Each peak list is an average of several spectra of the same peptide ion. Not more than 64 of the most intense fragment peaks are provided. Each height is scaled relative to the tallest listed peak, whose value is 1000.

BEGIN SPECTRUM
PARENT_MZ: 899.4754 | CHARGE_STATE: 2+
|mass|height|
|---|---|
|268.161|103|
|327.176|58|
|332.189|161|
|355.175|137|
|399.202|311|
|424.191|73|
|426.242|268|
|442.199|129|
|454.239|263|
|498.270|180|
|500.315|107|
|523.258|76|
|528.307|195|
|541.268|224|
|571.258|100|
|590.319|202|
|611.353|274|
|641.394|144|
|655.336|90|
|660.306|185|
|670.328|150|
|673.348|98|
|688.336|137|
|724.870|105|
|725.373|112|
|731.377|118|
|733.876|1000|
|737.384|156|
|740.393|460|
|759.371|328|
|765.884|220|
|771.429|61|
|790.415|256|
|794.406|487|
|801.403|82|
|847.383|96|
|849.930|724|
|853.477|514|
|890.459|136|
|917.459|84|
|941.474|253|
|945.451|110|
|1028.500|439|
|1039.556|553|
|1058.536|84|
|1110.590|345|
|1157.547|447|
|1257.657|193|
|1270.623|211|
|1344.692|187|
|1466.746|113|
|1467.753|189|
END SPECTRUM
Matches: {"VPAWSFAWLELVSHR": "99%"}
Modifications: none | Molecular formula: C87H124N22O20 | Monoisotopic mass: 1796.9362 Da | Explained intensity: 56% | Cleavages seen: 12 of 14
Ions assigned:
849.930,y(14)++
1039.556,y(8)
853.477,y(7)
740.393,y(6)
1110.590,y(9)
759.371,b(7)
399.202,y(3)
611.353,y(5)
426.242,a(4)
454.239,b(4)
541.268,b(5)
765.884,y(12)++
1257.657,y(10)
1344.692,y(11)
660.306,int PAWSFA
498.270,y(4)
670.328,b(6)-H2O
355.175,int PAW
688.336,b(6)
890.459,parent-H2O++
442.199,int PAWS
731.377,a(7)
945.451,b(8)
268.161,b(3)
1058.536,b(9)
917.459,a(8)
801.403,y(13)++
523.258,b(5)-H2O

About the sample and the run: Taxon: Zea mays. The spectra were recorded with CID fragmentation.